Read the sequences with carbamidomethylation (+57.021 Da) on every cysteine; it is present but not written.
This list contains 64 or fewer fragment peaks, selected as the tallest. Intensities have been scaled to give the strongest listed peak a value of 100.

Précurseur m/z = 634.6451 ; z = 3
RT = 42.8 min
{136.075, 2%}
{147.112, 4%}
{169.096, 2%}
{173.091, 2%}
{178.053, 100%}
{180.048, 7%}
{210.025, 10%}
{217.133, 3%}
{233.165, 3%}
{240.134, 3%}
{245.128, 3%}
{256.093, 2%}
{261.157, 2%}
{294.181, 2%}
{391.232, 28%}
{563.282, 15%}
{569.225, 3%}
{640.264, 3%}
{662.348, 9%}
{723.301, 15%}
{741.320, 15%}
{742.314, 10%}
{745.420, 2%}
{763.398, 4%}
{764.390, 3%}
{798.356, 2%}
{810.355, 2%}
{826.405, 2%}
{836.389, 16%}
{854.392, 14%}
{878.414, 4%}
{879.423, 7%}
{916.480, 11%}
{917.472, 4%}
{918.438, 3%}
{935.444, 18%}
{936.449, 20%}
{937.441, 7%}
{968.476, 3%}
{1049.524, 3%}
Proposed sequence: GSSAHEATIIGDTVGDPFK 0.99
Mods: none | Bonds covered: 13 of 18 | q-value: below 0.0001 | Protein match: K(+)-insensitive pyrophosphate-energized proton pump (hppA, A0A9R0P7C9) | Protein positions: 647-665 | Protein's organism: Amycolatopsis mediterranei | Neutral mass: 1900.913 Da
Assignments:
{136.075, 2%} [none]
{147.112, 4%} [y1]
{169.096, 2%} [none]
{173.091, 2%} [internal AT]
{178.053, 100%} [none]
{180.048, 7%} [none]
{210.025, 10%} [none]
{217.133, 3%} [internal PF-CO]
{233.165, 3%} [none]
{240.134, 3%} [none]
{245.128, 3%} [internal PF]
{256.093, 2%} [none]
{261.157, 2%} [none]
{294.181, 2%} [y2]
{391.232, 28%} [y3]
{563.282, 15%} [y5]
{569.225, 3%} [b6]
{640.264, 3%} [b7]
{662.348, 9%} [y6]
{723.301, 15%} [b8-H2O]
{741.320, 15%} [b8]
{742.314, 10%} [none]
{745.420, 2%} [none]
{763.398, 4%} [y7]
{764.390, 3%} [none]
{798.356, 2%} [none]
{810.355, 2%} [none]
{826.405, 2%} [a9]
{836.389, 16%} [b9-H2O]
{854.392, 14%} [b9]
{878.414, 4%} [y8]
{879.423, 7%} [y17++]
{916.480, 11%} [none]
{917.472, 4%} [none]
{918.438, 3%} [y9-NH3]
{935.444, 18%} [y9]
{936.449, 20%} [y9 isotope]
{937.441, 7%} [none]
{968.476, 3%} [none]
{1049.524, 3%} [none]

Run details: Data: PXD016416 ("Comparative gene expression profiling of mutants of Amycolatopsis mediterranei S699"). The origin of the sample is Amycolatopsis mediterranei S699. Sample details: material: cells. Protein cleavage by trypsin. The mass spectrometer used for acquisition was Q Exactive.